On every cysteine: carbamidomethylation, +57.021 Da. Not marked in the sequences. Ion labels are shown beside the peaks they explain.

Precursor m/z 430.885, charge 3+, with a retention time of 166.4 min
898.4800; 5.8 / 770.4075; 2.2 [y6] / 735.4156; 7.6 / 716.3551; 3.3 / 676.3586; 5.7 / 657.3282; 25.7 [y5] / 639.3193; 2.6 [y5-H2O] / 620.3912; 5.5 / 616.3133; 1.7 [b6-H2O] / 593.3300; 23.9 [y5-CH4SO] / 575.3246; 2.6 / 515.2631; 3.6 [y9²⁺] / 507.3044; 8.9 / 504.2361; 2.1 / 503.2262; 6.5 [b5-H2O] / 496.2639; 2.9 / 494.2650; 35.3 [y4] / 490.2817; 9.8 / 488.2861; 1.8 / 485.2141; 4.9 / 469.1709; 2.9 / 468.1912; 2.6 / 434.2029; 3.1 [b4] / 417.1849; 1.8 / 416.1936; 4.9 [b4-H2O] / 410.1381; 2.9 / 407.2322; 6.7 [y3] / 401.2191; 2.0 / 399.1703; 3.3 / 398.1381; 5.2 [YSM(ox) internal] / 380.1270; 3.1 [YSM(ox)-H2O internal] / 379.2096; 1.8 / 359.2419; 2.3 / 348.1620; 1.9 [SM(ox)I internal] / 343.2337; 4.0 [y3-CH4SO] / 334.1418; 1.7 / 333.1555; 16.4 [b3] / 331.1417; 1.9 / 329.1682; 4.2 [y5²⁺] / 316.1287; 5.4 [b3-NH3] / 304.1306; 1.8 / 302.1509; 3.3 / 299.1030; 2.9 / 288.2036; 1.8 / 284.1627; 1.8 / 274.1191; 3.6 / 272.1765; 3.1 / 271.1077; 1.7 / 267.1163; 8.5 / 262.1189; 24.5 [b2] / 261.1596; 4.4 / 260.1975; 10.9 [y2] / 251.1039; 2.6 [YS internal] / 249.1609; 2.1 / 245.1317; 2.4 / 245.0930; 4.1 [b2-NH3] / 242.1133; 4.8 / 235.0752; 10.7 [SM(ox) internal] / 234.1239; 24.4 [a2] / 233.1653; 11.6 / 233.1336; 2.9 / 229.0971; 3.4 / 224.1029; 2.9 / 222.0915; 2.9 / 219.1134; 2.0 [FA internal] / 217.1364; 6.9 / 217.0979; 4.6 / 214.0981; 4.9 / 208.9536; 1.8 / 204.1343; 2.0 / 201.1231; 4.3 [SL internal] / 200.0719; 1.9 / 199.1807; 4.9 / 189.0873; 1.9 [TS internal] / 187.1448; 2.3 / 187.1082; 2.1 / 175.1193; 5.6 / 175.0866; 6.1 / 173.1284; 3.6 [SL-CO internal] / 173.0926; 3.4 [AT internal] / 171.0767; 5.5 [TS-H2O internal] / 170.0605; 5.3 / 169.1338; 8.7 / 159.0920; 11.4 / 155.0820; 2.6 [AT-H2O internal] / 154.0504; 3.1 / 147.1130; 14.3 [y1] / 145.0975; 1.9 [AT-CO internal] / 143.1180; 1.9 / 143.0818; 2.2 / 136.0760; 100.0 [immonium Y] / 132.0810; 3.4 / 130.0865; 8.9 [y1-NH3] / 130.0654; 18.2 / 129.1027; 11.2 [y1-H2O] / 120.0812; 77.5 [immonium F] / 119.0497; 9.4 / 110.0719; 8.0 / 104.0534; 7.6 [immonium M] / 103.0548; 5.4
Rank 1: NFATSLYSM(ox)IK
ID confidence: secure
Molecular formula: C58H91N13O18S
Monoisotopic mass: 1289.6326 Da
Intensity explained: 64%
Bonds covered: 9 of 10
Taxon: Homo sapiens

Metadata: The sample comes from Homo sapiens. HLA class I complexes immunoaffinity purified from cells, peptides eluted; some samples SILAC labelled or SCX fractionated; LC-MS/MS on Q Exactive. The sample: material: cells; extract: HLA class I bound peptides (immunoprecipitation); fraction: SCX fraction 3. Peptides were fragmented with HCD.